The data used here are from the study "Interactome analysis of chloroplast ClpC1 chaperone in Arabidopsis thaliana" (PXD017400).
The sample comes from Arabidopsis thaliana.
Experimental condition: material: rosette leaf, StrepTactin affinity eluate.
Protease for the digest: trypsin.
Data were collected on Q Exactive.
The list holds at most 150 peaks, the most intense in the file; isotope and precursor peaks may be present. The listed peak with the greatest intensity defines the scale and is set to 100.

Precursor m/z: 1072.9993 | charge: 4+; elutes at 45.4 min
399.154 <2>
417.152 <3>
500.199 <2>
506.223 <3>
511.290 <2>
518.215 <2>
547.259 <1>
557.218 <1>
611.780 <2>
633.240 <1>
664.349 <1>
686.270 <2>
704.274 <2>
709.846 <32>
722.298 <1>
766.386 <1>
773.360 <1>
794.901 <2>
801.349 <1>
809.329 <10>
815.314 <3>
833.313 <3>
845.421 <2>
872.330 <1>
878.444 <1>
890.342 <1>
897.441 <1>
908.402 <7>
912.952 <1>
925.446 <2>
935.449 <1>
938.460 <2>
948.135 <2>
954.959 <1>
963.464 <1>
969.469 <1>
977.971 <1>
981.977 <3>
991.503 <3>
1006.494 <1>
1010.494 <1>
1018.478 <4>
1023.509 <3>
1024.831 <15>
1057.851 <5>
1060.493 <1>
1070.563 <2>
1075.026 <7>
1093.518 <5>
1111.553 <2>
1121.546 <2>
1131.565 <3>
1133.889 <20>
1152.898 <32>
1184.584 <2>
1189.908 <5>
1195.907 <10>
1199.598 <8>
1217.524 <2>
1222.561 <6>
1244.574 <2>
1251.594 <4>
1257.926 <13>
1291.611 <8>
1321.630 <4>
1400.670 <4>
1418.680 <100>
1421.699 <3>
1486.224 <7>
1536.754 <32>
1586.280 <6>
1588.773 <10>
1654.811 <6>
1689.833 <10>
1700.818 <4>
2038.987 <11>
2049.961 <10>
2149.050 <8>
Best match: AESETGEEGPMVTESDIQHIVSSWTGIPVEK[Carbamidomethyl]VSTDESDR
Estimated probability: 90%
Modified residues: carbamidomethylation on K31
Formula: C179H282N48O72S
Calculated monoisotopic mass: 4287.9601 Da
Mass error: +1.9 ppm
Explained intensity: 86%
Cleavages seen: 25 of 38
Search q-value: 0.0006
Protein match: Chaperone protein ClpC1, chloroplastic (CLPC1, Q9FI56)
Location: 560-598
Protein's organism: Arabidopsis thaliana
Measured neutral mass: 4287.968 Da
Ions assigned:
mz,ion
506.223,y4
722.298,y6
809.329,y7
908.402,y8
1093.518,y9
547.259,y9^2
1222.561,y10
611.780,y10^2
1321.630,y11
1418.680,y12
709.846,y12^2
766.386,y13^2
1588.773,y14
794.901,y14^2
1689.833,y15
845.421,y15^2
938.460,y16^2
981.977,y17^2
2049.961,y18
2149.050,y19
1075.026,y19^2
1131.565,y20^2
1421.699,y25^2
948.135,y25^3
1486.224,y26^2
1536.754,y27^2
1024.831,y27^3
1586.280,y28^2
1057.851,y28^3
1133.889,y30^3
1152.898,y31^3
1195.907,y32^3
1257.926,y34^3
1291.611,y35^3
518.215,b5
704.274,b7
833.313,b8
890.342,b9
1189.908,b33^3
1400.670,y12-18
399.154,b4-18
500.199,b5-18
557.218,b6-18
686.270,b7-18
815.314,b8-18
872.330,b9-18
511.290,int. PVEK[Carbamidomethyl]